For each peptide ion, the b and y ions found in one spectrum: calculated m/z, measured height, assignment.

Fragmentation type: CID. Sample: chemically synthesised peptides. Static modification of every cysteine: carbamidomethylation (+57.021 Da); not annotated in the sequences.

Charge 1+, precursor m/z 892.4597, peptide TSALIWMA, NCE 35
<peaks>
(373.208,60) [b4+]
(407.175,40) [y3+]
(486.292,300) [b5+]
(520.259,30) [y4+]
(633.343,30) [y5+]
(672.372,589) [b6+]
(704.380,40) [y6+]
(791.412,20) [y7+]
(803.412,999) [b7+]
</peaks>

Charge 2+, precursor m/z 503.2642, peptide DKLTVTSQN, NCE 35
<peaks>
(244.129,70) [b2+]
(261.119,50) [y2+]
(329.692,10) [b6++]
(348.151,210) [y3+]
(357.213,90) [b3+]
(373.208,20) [b7++]
(437.237,70) [b8++]
(445.751,80) [y8++]
(449.199,949) [y4+]
(458.261,210) [b4+]
(548.267,260) [y5+]
(557.329,999) [b5+]
(649.315,130) [y6+]
(658.377,280) [b6+]
(745.409,60) [b7+]
(762.399,140) [y7+]
(873.468,170) [b8+]
</peaks>

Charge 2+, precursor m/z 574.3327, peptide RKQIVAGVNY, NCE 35
<peaks>
(182.081,62) [y1+]
(285.203,31) [b2+]
(296.124,406) [y2+]
(348.729,16) [b6++]
(377.240,94) [b7++]
(395.193,62) [y3+]
(413.262,328) [b3+]
(426.774,234) [b8++]
(452.214,78) [y4+]
(483.796,812) [b9++]
(496.282,94) [y9++]
(523.251,156) [y5+]
(526.346,187) [b4+]
(622.320,62) [y6+]
(625.414,531) [b5+]
(696.452,406) [b6+]
(735.404,31) [y7+]
(753.473,172) [b7+]
(852.541,999) [b8+]
(863.462,16) [y8+]
(966.584,62) [b9+]
</peaks>